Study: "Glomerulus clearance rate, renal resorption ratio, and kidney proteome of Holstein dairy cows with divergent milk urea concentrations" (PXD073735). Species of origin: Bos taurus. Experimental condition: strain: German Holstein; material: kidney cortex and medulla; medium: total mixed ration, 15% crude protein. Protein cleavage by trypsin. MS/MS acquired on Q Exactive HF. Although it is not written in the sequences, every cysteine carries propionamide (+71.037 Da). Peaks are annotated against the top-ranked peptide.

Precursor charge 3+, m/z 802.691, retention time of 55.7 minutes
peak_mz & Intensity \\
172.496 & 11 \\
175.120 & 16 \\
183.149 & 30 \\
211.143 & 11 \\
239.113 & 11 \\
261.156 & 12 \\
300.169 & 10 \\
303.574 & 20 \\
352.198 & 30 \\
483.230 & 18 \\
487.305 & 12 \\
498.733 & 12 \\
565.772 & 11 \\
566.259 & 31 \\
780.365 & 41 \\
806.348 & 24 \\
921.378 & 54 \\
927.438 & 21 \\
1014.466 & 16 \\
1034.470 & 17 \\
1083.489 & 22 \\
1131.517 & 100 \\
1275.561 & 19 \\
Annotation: 261.156 (y2 +NK), 806.348 (y7), 921.378 (y8 +N[Deamidated]), 1034.470 (y9 +L), 1131.517 (y10 +P), 566.259 (y10^2+), 239.113 (b2 +TH), 352.198 (b3 +I), 483.230 (b4 +M), 780.365 (b7 +PAE), 927.438 (b8 +F), 1014.466 (b9 +S), 1275.561 (b11 +SC), 498.733 (b9-H2O^2+), 1083.489 (b10-H2O), 183.149 (internal PL-CO), 211.143 (internal PL)
Best hit: THIMPAEFSSCPLN[Deamidated]SDEDVNK - 98%
Chemical formula: C101H156N26O38S2; Calculated mass: 2405.0515 Da; Share of listed intensity explained: 85%; Backbone bonds with an ion: 11 of 20; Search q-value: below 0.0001